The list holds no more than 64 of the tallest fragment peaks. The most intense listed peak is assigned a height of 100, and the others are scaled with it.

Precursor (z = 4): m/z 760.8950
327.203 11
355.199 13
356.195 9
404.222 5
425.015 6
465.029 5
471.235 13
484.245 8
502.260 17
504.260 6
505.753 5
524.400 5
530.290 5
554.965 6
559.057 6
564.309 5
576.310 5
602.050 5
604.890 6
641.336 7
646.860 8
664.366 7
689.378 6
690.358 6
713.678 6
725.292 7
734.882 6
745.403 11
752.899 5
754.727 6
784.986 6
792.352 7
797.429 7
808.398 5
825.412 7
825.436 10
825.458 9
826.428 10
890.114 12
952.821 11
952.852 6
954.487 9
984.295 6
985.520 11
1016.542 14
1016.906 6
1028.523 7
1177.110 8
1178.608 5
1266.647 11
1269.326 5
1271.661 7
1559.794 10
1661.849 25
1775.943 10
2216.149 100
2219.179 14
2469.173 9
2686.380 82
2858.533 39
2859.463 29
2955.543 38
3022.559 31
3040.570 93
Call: SPGLFSVHPSTGVITTVSHYLDREVVDK
Confidence: 0.90
Formula: C136H214N36O43 | Theoretical neutral mass: 3039.5665 Da | Bond coverage: 8 of 27 | From protein: Desmocollin-3 (DSC3, Q14574) | Protein positions: 291-318 | Precursor neutral mass: 3039.551 Da | Residues the ladder does not order: S1-P2, G3-L4, S6-V7, P9-S10, T11-V13, T15-K28
Annotation:
a_4 327.203
b_4 355.199
internal-FSVH 471.235
b_5 502.260
b_14^2+ 690.358
a_8 797.429
b_8 825.436
y_26^3+ 952.821
y_18^2+ 1016.542
y_21^2+ 1177.110
b_13 1266.647
y_14 1661.849
y_20 2216.149
y_24 2686.380
prec 3040.570

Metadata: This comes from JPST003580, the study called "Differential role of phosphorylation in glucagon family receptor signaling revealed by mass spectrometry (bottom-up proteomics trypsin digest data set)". Sample organism: Homo sapiens. Sample details: strain: FreeStyle 293-F; material: cells; treatment: vehicle (DMSO); time: 10 min. Protein cleavage by trypsin.